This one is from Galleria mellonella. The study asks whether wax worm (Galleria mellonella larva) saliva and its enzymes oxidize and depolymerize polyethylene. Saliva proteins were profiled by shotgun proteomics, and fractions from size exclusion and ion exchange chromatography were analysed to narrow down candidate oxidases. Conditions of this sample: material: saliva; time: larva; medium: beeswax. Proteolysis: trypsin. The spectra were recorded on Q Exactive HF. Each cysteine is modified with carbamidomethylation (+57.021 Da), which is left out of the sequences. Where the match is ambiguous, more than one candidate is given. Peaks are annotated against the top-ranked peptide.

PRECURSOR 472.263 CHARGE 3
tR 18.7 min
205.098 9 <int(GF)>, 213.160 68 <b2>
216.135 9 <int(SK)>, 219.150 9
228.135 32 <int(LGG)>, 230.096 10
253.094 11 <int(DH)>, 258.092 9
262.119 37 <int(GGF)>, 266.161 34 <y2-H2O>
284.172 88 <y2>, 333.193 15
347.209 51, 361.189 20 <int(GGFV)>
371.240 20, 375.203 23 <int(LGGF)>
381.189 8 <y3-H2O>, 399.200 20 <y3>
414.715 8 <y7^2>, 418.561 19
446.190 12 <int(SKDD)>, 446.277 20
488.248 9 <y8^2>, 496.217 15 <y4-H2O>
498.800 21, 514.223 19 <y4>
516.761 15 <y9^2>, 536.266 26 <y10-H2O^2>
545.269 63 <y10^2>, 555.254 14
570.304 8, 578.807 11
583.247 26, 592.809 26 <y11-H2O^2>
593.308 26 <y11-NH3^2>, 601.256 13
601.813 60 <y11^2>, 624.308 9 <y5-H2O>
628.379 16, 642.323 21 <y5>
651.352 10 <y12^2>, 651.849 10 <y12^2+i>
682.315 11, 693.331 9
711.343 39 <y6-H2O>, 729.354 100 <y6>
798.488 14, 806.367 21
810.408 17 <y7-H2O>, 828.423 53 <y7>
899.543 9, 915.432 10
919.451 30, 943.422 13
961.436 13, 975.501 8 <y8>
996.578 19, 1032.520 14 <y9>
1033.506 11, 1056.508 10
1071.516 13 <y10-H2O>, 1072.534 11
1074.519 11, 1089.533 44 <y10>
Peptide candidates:
* IVLGGFVSKDDHK: confident
PTMs: none; Formula: C64H103N17O19; Calculated mass: 1413.7616 Da; Share of listed intensity explained: 68%; Bonds covered: 11 of 12; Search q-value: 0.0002; From protein: Basic juvenile hormone-suppressible protein 1 (LOC113509921, A0A6J1WF64); Location: 379-391; Organism: Galleria mellonella; Stretches of unproven order: H12-K13